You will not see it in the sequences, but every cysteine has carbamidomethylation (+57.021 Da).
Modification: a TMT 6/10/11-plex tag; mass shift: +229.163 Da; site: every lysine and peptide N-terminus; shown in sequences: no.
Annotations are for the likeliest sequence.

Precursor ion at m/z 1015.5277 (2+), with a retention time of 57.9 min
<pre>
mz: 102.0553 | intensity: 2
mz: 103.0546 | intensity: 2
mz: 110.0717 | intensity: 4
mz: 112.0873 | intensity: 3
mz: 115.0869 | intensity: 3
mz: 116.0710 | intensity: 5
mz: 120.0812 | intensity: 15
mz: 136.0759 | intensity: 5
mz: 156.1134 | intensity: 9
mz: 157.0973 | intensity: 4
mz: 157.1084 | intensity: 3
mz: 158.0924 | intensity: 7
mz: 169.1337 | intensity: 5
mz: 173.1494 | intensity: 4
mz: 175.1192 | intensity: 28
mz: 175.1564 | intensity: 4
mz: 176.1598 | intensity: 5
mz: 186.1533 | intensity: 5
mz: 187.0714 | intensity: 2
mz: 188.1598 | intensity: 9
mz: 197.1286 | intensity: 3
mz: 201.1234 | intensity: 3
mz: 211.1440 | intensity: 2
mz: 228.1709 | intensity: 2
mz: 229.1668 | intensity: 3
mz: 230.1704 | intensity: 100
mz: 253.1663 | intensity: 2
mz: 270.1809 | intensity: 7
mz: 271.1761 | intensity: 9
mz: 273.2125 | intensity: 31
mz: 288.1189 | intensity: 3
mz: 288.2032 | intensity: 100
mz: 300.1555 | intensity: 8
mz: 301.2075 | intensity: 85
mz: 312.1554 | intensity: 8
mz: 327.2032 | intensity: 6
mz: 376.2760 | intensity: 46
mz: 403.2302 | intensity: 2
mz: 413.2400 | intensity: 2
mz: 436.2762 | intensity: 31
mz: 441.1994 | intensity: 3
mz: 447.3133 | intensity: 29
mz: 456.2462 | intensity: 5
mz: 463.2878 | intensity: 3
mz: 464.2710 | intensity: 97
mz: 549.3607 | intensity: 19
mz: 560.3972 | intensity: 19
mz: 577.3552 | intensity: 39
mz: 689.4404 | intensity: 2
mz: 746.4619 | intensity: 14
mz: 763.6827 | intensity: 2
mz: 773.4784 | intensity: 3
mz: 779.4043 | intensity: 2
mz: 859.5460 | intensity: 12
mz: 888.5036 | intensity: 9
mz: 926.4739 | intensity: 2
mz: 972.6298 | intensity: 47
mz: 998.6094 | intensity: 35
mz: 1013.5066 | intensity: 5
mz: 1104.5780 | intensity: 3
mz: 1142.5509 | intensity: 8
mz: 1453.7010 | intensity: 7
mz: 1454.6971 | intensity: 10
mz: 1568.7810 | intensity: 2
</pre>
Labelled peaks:
y(1)	175.1192
y(2)	288.2032
y(3)	403.2302
y(7)	779.4043
y(8)	926.4739
y(9)	1013.5066
y(10)	1142.5509
y(13)	1453.7010
b(1)	301.2075
b(2)	464.2710
b(3)	577.3552
b(5)	773.4784
b(6)	888.5036
b(8)	1104.5780
y(1)-H2O	157.1084
y(1)-NH3	158.0924
y(2)-NH3	271.1761
a(1)	273.2125
a(2)	436.2762
a(3)	549.3607
internal PV-CO	169.1337
internal AD	187.0714
internal PV	197.1286
internal LP	211.1440
internal TAD	288.1189
internal ADL	300.1555
internal PVN[+0.9840]	312.1554
internal PVN[+0.9840]E	441.1994
immonium E	102.0553
immonium R-NH3	112.0873
immonium F	120.0812
immonium Y	136.0759
intact tag	230.1704
y(13)+i	1454.6971
ID: AYLPVN[+0.9840]ESFGFTADLR, probability 0.99
Modified residues: deamidation on N6 | Molecular formula: C91[13C]4H141N20[15N]O28 | Monoisotopic mass: 2029.0359 Da | Intensity explained: 69% | Backbone bonds with an ion: 11 of 15 | Precursor neutral mass: 2029.041 Da | Residues the ladder does not order: P4-V5, G10-A13

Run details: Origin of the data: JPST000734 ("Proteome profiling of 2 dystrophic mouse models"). The sample was taken from Mus musculus. Conditions of this sample: strain: C57BL/6 background; material: tibialis anterior muscle; health: mixed: healthy and Duchenne muscular dystrophy models; multiplexed genotypes: wild type, mdx, mdx52 (3 mice each); fraction: IEF fraction 15. The proteins were cleaved with trypsin. MS2 spectra: HCD, acquired on Q Exactive.